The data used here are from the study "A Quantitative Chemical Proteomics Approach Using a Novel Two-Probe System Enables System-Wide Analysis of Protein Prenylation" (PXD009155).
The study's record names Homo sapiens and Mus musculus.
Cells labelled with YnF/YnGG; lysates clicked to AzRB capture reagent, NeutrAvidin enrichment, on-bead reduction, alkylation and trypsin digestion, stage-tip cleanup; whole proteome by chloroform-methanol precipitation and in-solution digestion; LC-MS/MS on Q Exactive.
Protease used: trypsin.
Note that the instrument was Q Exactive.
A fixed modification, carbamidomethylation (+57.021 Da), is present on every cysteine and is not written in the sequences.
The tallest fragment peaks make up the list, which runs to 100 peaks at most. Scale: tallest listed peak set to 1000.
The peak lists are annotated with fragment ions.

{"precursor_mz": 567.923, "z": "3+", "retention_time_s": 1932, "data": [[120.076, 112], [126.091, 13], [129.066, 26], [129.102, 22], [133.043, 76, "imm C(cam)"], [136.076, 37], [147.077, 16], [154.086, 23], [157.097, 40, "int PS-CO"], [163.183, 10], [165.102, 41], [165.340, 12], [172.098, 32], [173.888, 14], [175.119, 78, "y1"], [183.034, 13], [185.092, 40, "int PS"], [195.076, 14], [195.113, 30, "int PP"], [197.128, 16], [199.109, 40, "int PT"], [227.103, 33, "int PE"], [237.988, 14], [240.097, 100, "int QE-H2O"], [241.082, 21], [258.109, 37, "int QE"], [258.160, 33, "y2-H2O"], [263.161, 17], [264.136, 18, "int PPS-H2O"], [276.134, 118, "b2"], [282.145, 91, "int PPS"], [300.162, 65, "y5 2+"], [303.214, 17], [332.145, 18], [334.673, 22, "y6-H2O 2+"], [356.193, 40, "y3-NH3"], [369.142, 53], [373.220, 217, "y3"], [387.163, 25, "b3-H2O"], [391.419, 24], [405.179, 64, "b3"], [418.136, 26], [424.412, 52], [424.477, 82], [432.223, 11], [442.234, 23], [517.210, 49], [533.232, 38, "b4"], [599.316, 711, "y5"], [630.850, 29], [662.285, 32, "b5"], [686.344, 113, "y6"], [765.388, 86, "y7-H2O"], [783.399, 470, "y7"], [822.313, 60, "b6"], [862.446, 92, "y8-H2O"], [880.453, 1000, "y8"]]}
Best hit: FQEQECPPSPEPTR
Probability: 0.99
Competing matches: -
Bonds covered: 10 of 13
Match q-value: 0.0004
Protein match: Ras-related protein R-Ras2 (RRAS2, P62070)
Residues: 178-191
Protein's organism: Homo sapiens